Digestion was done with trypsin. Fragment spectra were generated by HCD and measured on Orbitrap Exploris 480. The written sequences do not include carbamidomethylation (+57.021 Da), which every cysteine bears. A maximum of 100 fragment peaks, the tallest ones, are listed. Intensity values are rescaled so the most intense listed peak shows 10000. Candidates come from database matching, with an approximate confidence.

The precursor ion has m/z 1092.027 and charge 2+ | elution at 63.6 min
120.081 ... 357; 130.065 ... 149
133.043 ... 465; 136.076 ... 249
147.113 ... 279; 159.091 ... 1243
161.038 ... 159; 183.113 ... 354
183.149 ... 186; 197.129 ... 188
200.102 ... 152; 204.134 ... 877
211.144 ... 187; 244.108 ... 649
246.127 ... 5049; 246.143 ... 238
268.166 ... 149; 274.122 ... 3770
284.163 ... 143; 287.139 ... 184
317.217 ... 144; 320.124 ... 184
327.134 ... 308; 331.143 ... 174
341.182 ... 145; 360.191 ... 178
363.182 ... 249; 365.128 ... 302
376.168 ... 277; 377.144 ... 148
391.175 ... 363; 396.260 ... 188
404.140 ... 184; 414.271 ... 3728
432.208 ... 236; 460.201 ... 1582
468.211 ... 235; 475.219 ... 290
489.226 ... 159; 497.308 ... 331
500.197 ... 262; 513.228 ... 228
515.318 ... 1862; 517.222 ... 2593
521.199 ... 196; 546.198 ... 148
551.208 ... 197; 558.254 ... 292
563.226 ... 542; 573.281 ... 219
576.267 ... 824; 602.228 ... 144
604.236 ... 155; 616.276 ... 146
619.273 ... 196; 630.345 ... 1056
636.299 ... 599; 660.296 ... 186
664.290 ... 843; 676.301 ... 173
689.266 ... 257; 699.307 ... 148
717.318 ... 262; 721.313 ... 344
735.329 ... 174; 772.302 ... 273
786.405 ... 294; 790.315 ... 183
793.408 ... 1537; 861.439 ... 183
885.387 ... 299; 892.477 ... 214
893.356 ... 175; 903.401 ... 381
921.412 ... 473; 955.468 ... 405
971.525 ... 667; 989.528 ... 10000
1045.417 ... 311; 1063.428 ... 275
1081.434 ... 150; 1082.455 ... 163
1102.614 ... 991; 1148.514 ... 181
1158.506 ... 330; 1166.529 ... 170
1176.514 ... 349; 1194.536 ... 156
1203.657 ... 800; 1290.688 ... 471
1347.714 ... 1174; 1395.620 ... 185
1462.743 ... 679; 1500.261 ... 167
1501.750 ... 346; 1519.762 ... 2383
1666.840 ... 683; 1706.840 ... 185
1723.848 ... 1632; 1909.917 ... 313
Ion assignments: 147.113: y1+ | 204.134: y2+ | 317.217: y3+ | 414.271: y4+ | 515.318: y5+ | 630.345: y6+ | 793.408: y7+ | 892.477: y8+ | 989.528: y9+ | 1102.614: y10+ | 1203.657: y11+ | 1290.688: y12+ | 1347.714: y13+ | 1462.743: y14+ | 1519.762: y15+ | 1666.840: y16+ | 1723.848: y17+ | 1909.917: y18+ | 955.468: y18++ | 274.122: b2+ | 460.201: b3+ | 517.222: b4+ | 664.290: b5+ | 721.313: b6+ | 893.356: b8+ | 1081.434: b10+ | 396.260: y4-H2O+ | 497.308: y5-H2O+ | 971.525: y9-H2O+ | 1501.750: y15-H2O+ | 1063.428: b10-H2O+ | 1176.514: b11-H2O+ | 133.043: a1+ | 246.127: a2+ | 432.208: a3+ | 489.226: a4+ | 636.299: a5+ | 183.149: int. IP-CO | 197.129: int. PV | 211.144: int. IP | 244.108: int. WG | 268.166: int. PIG | 320.124: int. FGD | 360.191: int. PVY | 377.144: int. GFGD | 391.175: int. WGF | 475.219: int. PVYD | 576.267: int. PVYDT | 120.081: immonium F | 136.076: immonium Y | 159.091: immonium W
Call: CIWGFGDGSTIPVYDTPIGK (confidence 0.70); or CIWGFGDGSTIPVYDTPLGK (confidence 0.30)